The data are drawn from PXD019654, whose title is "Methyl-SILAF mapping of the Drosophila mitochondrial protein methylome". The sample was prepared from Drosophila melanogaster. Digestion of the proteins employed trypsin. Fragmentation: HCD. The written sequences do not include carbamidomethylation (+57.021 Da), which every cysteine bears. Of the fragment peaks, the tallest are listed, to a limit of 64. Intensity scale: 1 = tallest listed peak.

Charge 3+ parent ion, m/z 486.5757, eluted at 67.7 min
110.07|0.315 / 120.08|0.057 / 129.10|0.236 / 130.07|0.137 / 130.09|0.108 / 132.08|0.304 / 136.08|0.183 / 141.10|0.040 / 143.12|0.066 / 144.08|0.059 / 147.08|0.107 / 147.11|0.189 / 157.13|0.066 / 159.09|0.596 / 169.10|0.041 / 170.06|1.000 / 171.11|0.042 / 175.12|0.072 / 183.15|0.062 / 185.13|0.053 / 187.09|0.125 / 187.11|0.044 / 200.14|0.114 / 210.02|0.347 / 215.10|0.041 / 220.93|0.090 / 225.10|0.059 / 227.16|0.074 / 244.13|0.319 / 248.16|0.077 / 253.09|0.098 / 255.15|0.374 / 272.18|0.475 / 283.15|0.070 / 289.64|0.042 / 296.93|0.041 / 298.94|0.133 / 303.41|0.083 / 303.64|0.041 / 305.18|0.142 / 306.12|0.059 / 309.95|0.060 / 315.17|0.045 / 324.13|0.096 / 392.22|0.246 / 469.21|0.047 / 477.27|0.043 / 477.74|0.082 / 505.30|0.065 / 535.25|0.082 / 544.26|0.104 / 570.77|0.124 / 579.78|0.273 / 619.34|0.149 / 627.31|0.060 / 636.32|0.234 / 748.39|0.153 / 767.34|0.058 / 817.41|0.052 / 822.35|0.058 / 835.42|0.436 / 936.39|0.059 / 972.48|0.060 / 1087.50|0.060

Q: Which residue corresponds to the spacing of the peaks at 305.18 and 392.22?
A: The difference is 87.04, which corresponds to serine (S), residue mass 87.03.

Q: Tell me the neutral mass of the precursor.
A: 1456.705 Da, calculated as (m/z − 1.00728) × 3.

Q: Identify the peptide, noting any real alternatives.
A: WIADHSENLSGTK
Assignment confidence: confident
Other candidates: none found

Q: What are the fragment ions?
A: 159.09 [imm. W]; 272.18 [a2+]; 835.42 [y8+]; 110.07 [imm. H]; 579.78 [y11++]; 392.22 [y4+]; 129.10 [y1-H2O+]; 636.32 [y12++]; 147.11 [y1+]; 748.39 [y7+]; 619.34 [y6+]; 305.18 [y3+]; 570.77 [y11-H2O++]; 130.09 [y1-NH3+]; 544.26 [y10++]; 253.09 [int. DH]; 324.13 [int. ADH]; 535.25 [y10-H2O++]; 477.74 [y9-H2O++]; 248.16 [y2+]; 157.13 [int. IA-CO]; 505.30 [y5+]; 972.48 [y9+]; 627.31 [y12-H2O++]; 1087.50 [y10+]; 225.10 [int. HS]; 936.39 [b8-NH3+]; 185.13 [int. IA]; 817.41 [y8-H2O+]; 315.17 [int. NLS]

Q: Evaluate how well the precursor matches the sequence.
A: Calculated m/z 486.5722 implies an error of +7.3 ppm.

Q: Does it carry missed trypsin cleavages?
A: The peptide contains none.

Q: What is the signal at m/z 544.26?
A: Assignment for m/z 544.26: y10++, i.e. the last 10 residues (DHSENLSGTK), charge 2+.